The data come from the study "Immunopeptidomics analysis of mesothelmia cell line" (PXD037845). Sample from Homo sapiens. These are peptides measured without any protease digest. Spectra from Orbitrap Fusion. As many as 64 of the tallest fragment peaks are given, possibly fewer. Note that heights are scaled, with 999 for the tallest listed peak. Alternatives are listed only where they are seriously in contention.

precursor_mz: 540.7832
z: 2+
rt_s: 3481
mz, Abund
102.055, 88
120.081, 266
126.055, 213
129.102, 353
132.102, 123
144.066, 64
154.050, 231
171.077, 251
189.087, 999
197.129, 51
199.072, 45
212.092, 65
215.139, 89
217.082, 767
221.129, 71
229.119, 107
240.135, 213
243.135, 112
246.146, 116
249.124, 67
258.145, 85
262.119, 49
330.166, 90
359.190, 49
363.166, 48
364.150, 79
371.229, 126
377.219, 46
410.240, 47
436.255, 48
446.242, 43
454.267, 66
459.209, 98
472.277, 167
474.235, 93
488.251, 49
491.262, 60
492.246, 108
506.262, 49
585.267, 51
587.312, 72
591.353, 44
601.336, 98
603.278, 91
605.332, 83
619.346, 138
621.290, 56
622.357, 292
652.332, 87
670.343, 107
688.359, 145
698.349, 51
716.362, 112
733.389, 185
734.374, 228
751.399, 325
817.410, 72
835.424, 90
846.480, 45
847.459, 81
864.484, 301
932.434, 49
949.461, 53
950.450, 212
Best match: SELEKTFNL [99%]
Modifications: none | Molecular formula: C48H77N11O17 | Monoisotopic mass: 1079.5499 Da | Explained intensity: 68% | Backbone bonds with an ion: 6 of 8
Peaks accounted for: immonium E (102.06); immonium F (120.08); y1 (132.10); a2 (189.09); b2-H2O (199.07); internal EL-CO (215.14); b2 (217.08); internal TF-CO (221.13); y2-NH3 (229.12); internal EK-H2O (240.14); internal EL (243.14); y2 (246.15); internal TF (249.12); internal EK (258.15); internal FN (262.12); b3 (330.17); internal EKT (359.19); internal TFN (363.17); internal LEK (371.23); internal KTF (377.22); b4 (459.21); internal LEKT (472.28); internal KTFN (491.26); internal EKTF (506.26); y5-NH3 (605.33); y5 (622.36); b6-H2O (670.34); b6 (688.36); y6-H2O (733.39); y6-NH3 (734.37); y6 (751.40); b7-H2O (817.41); b7 (835.42); y7-H2O (846.48); y7-NH3 (847.46); y7 (864.48); b8-NH3 (932.43); b8 (949.46)